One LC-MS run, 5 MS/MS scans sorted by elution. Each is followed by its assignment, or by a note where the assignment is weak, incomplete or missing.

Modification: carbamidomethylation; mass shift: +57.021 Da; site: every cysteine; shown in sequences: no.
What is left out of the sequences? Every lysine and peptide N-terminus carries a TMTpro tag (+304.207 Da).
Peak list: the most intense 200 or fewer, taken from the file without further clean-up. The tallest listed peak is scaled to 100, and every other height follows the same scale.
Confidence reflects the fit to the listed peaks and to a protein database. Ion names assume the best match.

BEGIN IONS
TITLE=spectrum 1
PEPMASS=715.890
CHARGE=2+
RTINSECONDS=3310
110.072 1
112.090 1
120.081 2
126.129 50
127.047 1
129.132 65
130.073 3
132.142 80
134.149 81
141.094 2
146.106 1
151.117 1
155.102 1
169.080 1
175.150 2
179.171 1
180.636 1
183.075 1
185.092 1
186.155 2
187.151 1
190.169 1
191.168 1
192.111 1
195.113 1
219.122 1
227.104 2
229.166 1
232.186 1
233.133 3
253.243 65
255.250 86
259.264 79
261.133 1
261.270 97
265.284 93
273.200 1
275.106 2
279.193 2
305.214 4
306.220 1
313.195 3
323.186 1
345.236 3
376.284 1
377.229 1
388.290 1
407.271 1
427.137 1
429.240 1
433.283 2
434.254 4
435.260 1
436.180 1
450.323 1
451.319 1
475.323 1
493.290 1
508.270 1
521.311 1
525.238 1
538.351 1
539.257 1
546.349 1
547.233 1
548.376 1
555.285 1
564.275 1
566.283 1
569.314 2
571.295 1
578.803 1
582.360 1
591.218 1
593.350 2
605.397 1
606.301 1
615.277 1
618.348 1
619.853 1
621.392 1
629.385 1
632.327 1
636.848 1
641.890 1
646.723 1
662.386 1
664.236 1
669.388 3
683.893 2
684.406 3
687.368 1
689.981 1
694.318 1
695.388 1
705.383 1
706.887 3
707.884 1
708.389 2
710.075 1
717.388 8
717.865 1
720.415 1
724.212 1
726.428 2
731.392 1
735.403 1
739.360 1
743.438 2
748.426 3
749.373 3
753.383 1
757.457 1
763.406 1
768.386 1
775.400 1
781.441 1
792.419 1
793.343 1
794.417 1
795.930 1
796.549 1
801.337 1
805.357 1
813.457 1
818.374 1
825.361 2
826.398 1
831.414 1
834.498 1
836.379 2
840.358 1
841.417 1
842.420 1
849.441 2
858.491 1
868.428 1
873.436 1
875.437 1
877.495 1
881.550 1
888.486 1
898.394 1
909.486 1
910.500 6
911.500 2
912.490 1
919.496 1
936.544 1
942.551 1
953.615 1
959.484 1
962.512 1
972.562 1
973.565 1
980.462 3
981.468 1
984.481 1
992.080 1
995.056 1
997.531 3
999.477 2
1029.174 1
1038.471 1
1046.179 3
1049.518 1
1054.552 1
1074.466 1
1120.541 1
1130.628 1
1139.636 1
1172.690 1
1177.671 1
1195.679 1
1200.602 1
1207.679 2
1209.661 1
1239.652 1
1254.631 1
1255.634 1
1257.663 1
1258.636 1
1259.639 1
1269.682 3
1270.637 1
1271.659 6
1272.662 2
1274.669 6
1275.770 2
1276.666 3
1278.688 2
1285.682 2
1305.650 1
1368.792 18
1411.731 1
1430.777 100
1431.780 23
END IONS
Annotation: 451.32 -> y1, 582.36 -> y2, 669.39 -> y3, 726.43 -> y4, 813.46 -> y5, 910.50 -> y6, 997.53 -> y7, 434.25 -> b1, 618.35 -> b3, 705.38 -> b4, 849.44 -> b6, 980.46 -> b7, 687.37 -> b4-H2O, 831.41 -> b6-H2O, 493.29 -> a2, 706.89 -> precursor-H2O 2+, 1430.78 -> precursor, 305.21 -> whole tag, 126.13 -> reporter ion, 129.13 -> reporter ion, 132.14 -> reporter ion, 134.15 -> reporter ion, 306.22 -> whole tag isotope, 435.26 -> b1 isotope, 911.50 -> y6 isotope, 981.47 -> b7 isotope, 1431.78 -> precursor isotope
Top hit: ESPSGSMK (90%)
Calculated monoisotopic mass: 1429.7732 Da; Bonds covered: 7 of 7; Measured neutral mass: 1429.765 Da

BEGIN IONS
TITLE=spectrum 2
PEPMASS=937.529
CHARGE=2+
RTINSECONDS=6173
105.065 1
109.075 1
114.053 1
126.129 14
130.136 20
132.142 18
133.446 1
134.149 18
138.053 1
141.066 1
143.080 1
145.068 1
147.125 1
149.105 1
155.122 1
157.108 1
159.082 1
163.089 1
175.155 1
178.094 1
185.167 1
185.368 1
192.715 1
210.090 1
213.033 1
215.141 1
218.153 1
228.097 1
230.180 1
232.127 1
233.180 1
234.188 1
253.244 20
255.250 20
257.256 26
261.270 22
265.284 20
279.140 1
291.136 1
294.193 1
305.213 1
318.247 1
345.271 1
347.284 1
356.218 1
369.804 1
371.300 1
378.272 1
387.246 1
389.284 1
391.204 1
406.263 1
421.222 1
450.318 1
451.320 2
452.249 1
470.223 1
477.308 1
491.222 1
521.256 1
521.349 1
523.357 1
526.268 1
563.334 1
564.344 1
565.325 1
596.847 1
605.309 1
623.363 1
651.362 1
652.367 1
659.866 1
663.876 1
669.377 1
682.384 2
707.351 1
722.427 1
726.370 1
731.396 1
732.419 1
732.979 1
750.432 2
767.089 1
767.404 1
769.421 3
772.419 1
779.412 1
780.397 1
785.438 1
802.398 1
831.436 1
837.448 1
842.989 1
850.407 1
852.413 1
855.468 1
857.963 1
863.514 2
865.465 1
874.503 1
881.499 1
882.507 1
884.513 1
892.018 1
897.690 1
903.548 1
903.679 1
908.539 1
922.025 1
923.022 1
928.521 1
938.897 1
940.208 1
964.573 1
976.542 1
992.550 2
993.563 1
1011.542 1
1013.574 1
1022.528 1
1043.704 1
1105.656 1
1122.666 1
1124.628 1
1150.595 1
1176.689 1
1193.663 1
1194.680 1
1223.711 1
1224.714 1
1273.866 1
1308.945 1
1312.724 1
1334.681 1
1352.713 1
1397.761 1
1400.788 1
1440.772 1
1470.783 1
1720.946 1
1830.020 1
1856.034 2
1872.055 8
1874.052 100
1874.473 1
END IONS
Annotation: 451.32 -> y1, 682.38 -> y3, 769.42 -> y4, 882.51 -> y5, 1011.54 -> y6, 1124.63 -> y7, 1223.71 -> y8, 1397.76 -> y10, 406.26 -> b1, 651.36 -> b4, 750.43 -> b5, 863.51 -> b6, 992.55 -> b7, 1105.66 -> b8, 1352.71 -> b10, 865.47 -> y5-NH3, 732.42 -> b5-H2O, 1334.68 -> b10-H2O, 378.27 -> a1, 928.52 -> precursor-H2O 2+, 1874.05 -> precursor, 305.21 -> whole tag, 126.13 -> reporter ion, 130.14 -> reporter ion, 132.14 -> reporter ion, 134.15 -> reporter ion, 652.37 -> b4 isotope, 1224.71 -> y8 isotope
Top hit: TASSVIELSCAK (90%)
Calculated monoisotopic mass: 1873.0476 Da; Bonds covered: 10 of 11; Measured neutral mass: 1873.043 Da

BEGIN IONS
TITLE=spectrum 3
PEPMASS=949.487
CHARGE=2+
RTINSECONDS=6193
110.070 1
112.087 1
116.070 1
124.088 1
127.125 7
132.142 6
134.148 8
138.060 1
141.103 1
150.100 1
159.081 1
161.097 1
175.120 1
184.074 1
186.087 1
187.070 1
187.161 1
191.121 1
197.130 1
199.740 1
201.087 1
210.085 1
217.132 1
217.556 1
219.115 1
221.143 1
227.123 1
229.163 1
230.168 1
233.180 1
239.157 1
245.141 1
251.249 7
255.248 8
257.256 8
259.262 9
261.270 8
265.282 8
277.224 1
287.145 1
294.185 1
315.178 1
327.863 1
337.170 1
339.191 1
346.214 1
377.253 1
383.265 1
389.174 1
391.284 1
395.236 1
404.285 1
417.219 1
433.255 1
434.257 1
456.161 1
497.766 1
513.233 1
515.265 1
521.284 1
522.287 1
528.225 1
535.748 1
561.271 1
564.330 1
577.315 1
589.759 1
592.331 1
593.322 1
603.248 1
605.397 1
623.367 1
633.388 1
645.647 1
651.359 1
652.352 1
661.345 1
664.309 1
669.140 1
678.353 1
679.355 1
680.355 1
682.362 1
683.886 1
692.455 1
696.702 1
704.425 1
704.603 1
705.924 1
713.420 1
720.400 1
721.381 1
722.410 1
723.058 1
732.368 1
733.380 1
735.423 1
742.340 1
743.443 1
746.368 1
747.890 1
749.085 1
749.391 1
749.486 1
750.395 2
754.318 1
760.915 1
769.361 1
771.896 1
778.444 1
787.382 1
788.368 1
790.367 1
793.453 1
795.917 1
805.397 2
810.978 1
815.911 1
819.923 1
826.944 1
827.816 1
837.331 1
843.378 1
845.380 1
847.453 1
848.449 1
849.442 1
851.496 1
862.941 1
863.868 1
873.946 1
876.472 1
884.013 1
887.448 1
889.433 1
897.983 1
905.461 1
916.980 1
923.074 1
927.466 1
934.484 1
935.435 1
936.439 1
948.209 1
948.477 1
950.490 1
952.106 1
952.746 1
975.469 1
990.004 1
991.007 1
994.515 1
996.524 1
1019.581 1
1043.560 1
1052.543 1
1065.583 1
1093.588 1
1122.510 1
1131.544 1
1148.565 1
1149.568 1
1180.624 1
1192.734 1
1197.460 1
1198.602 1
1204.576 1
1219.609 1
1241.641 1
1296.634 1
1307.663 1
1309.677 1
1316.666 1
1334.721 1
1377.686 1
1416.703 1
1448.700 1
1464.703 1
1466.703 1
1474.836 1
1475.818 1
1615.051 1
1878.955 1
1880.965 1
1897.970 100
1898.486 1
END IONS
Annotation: 175.12 -> y1, 417.22 -> y4, 561.27 -> y6, 805.40 -> y8, 1148.57 -> y11, 1219.61 -> y12, 1377.69 -> y14, 1464.70 -> y15, 434.26 -> b1, 521.28 -> b2, 592.33 -> b3, 679.36 -> b4, 750.40 -> b5, 847.45 -> b6, 994.52 -> b7, 1093.59 -> b8, 787.38 -> y8-H2O, 788.37 -> y8-NH3, 887.45 -> y9-NH3, 1131.54 -> y11-NH3, 661.35 -> b4-H2O, 564.33 -> a3, 651.36 -> a4, 1065.58 -> a8, 1897.97 -> precursor, 112.09 -> Imm-R-NH3, 127.13 -> reporter ion, 132.14 -> reporter ion, 134.15 -> reporter ion, 522.29 -> b2 isotope, 680.36 -> b4 isotope, 848.45 -> b6 isotope, 1149.57 -> y11 isotope
Top hit: ESASAPFVPFSGGGQR (60%)
Measured neutral mass: 1896.959 Da

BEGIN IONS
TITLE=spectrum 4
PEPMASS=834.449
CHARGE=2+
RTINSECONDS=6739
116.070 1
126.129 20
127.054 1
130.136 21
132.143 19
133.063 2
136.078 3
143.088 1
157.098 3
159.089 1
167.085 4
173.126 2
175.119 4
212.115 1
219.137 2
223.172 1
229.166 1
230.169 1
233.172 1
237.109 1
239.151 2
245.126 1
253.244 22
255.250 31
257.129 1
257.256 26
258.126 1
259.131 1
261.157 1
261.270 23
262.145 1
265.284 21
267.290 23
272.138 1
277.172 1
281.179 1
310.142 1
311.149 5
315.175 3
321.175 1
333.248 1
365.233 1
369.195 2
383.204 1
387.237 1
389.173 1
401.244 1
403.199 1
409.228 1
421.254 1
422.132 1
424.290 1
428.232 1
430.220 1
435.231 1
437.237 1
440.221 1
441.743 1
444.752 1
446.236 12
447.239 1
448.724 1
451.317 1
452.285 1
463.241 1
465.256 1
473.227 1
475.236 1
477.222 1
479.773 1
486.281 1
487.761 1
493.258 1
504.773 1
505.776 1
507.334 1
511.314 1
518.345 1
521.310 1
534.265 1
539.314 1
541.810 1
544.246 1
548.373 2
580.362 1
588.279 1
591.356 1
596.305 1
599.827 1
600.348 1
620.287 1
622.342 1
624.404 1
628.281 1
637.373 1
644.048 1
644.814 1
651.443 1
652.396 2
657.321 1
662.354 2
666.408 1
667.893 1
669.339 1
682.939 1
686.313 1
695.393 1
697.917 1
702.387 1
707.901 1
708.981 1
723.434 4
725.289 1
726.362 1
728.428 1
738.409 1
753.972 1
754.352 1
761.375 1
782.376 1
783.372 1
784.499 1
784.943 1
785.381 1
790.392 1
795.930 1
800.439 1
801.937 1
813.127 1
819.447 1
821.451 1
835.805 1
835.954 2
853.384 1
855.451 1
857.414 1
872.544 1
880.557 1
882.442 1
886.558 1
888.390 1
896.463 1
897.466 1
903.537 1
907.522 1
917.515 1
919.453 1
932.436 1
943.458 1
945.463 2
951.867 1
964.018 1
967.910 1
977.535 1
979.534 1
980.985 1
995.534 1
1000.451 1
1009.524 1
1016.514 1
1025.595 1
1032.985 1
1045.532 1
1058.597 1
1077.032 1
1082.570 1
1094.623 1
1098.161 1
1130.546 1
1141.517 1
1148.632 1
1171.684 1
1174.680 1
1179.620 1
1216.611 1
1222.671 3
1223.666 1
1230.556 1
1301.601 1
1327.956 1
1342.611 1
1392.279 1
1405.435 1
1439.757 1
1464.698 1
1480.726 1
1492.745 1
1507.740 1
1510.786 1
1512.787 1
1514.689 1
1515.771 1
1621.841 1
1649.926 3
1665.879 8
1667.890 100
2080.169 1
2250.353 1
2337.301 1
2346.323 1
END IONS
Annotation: 175.12 -> y1, 446.24 -> y4, 761.38 -> y7, 945.46 -> y9, 473.23 -> y9 2+, 1016.51 -> y10, 1216.61 -> y12, 452.29 -> b1, 539.31 -> b2, 652.40 -> b3, 723.43 -> b4, 907.52 -> b6, 1222.67 -> b9, 245.13 -> y2-NH3, 428.23 -> y4-H2O, 544.25 -> y5-NH3, 657.32 -> y6-NH3, 521.31 -> b2-H2O, 424.29 -> a1, 511.31 -> a2, 624.40 -> a3, 1667.89 -> precursor, 126.13 -> reporter ion, 130.14 -> reporter ion, 132.14 -> reporter ion, 447.24 -> y4 isotope, 1223.67 -> b9 isotope
Top hit: FSIAPSSLDPSSR (90%)
Calculated monoisotopic mass: 1666.8851 Da; Bonds covered: 7 of 12; Measured neutral mass: 1666.883 Da

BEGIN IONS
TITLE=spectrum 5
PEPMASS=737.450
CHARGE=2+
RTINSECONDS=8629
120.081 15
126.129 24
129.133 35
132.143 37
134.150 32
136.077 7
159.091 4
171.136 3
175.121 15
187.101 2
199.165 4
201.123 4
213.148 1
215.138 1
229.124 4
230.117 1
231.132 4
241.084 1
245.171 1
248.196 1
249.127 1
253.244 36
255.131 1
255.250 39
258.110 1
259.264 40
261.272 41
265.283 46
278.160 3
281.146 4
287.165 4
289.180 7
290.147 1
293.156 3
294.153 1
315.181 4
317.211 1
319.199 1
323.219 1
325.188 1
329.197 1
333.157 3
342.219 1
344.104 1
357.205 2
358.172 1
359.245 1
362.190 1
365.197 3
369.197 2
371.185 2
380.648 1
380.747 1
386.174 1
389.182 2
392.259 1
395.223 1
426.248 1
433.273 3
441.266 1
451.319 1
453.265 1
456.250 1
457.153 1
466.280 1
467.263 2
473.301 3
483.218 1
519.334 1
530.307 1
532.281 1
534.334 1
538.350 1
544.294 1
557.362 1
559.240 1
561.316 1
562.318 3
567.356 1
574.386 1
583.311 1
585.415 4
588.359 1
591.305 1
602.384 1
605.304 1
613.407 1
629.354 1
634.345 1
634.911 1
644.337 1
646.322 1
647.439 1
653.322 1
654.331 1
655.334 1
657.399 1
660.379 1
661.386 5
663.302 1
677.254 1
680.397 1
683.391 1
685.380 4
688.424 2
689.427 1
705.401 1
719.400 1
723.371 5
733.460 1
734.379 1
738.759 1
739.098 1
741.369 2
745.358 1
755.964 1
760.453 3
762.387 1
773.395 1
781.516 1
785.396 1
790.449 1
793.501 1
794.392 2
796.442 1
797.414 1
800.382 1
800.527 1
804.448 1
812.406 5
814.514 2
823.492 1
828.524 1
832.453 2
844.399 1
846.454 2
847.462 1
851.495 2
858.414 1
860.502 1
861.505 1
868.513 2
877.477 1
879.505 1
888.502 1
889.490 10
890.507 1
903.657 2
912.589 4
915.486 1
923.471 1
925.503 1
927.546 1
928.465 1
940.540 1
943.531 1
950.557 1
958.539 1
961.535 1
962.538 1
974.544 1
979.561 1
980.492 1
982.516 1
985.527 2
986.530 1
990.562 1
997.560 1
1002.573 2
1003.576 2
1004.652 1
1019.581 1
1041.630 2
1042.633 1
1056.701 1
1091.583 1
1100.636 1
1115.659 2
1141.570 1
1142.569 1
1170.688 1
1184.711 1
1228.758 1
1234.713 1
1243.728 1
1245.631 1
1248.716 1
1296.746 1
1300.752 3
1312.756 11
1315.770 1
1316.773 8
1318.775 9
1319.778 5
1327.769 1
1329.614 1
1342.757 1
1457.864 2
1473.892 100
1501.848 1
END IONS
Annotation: 175.12 -> y1, 359.25 -> y3, 585.42 -> y5, 912.59 -> y8, 1041.63 -> y9, 433.27 -> b1, 562.32 -> b2, 661.39 -> b3, 760.45 -> b4, 889.49 -> b5, 1002.57 -> b6, 1115.66 -> b7, 1228.76 -> b8, 342.22 -> y3-NH3, 861.51 -> a5, 1473.89 -> precursor, 126.13 -> reporter ion, 129.13 -> reporter ion, 132.14 -> reporter ion, 134.15 -> reporter ion, 1003.58 -> b6 isotope, 1042.63 -> y9 isotope
Top hit: QEVVELLLAR (90%)
Calculated monoisotopic mass: 1472.8887 Da; Bonds covered: 9 of 9; Measured neutral mass: 1472.885 Da

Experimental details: Origin (species): Cricetulus griseus. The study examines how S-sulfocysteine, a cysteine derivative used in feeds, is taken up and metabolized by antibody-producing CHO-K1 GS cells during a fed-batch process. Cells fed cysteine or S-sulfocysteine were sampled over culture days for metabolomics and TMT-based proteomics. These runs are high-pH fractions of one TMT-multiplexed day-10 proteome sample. The sample: run type: fraction series; strain: CHO-K1 GS; material: cells; extract: tryptic peptides, high pH reversed-phase fraction; fraction: fraction 3. The protein sample was treated with trypsin for digestion. These spectra were measured on timsTOF Pro.